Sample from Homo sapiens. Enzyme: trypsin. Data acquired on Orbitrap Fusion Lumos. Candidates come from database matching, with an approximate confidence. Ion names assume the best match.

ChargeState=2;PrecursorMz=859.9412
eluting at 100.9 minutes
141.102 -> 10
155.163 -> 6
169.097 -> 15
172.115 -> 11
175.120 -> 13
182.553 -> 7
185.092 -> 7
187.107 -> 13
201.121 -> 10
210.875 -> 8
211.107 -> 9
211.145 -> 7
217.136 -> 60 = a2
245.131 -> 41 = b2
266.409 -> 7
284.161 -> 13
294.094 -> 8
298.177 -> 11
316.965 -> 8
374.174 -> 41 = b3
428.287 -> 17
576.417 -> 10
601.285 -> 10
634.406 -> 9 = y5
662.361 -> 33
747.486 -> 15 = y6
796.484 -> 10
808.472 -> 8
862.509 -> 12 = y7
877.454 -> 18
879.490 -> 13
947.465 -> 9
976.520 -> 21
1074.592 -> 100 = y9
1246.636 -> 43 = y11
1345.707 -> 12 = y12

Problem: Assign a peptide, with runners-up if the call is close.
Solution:
* MLEVGDPDDLAFLRK	firm, 99%

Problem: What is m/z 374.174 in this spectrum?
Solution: That's b3 at m/z 374.174, in other words the first 3 residues (MLE), charge 1+.

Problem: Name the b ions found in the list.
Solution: b2 and b3.

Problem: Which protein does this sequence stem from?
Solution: Mannosyl-oligosaccharide glucosidase (MOGS, Q13724), residues 522 to 536.

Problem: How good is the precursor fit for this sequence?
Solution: Calc. m/z 859.9427, error -1.8 ppm.